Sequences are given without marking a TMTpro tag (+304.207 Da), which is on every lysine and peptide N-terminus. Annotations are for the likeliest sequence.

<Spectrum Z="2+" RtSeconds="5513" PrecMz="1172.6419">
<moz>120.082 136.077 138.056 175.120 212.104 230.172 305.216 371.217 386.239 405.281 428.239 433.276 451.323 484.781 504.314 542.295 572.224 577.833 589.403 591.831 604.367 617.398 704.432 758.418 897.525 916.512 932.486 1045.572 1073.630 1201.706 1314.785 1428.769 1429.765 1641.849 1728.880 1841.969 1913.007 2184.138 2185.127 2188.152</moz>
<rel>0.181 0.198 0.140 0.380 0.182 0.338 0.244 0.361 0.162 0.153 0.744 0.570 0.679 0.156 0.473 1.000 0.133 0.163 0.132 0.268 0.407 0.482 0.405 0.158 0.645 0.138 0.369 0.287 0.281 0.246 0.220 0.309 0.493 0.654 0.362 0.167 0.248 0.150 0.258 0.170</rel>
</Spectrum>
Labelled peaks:
- y_1, 175.120
- y_7, 897.525
- y_12, 1428.769
- b_1, 433.276
- b_2, 504.314
- b_3, 617.398
- b_4, 704.432
- b_6, 916.512
- a_1, 405.281
- a_3, 589.403
- immonium Y, 136.077
- tag ion, 305.216
- y_12 isotope, 1429.765
Ranking:
1) QALSPDMLATDLAYYLVR [90%]
Modifications: only the fixed ones
Precursor error: +9.5 ppm
Protein's organism: Mus musculus
Residues the ladder does not order: P5-D6, M7-D11, L12-V17

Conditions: Species sampled: Mus musculus. The study examines how protein solubility changes in the mouse hippocampus during aging, profiling soluble and insoluble protein fractions. Samples from different ages and fractions were labelled with 18-plex TMT, pooled, and fractionated by basic pH reverse phase chromatography, so each run holds all conditions. Recorded for this sample: run type: fraction series; material: hippocampus; fraction: 13. Protease used: trypsin. Precursors were fragmented using HCD; instrument: Orbitrap Exploris 480.